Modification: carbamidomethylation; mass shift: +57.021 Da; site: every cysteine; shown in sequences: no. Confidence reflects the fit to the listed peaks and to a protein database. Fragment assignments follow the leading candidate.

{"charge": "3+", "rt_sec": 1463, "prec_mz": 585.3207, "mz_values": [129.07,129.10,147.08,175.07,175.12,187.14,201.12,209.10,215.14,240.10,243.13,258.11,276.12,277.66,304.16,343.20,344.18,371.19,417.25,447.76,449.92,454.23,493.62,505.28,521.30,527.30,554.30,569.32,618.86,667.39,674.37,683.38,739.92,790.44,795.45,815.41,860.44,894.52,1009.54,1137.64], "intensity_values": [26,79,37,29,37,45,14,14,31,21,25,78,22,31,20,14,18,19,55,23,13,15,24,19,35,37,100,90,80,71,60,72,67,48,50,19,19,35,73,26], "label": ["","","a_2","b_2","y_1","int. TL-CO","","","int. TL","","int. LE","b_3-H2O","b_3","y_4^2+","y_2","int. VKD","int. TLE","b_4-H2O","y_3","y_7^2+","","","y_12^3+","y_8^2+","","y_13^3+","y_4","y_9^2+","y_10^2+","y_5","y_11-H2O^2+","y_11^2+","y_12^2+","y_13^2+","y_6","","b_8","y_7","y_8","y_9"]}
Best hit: SSTLEVKDVQLHLER
Confidence: 99%
Modifications: none | Formula: C75H128N22O26 | Monoisotopic mass: 1752.9370 Da | Mass error: +1.9 ppm | Bonds covered: 13 of 14 | Organism: Homo sapiens | Measured neutral mass: 1752.940 Da | Order not shown by the fragments: none

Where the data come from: Organism: Homo sapiens. Conditions of this sample: strain: HEK293T; material: cells; treatment: MAGED2 R446C bait; genotype: MAGED2 R446C. The digestion used trypsin. How were the ions fragmented? By HCD.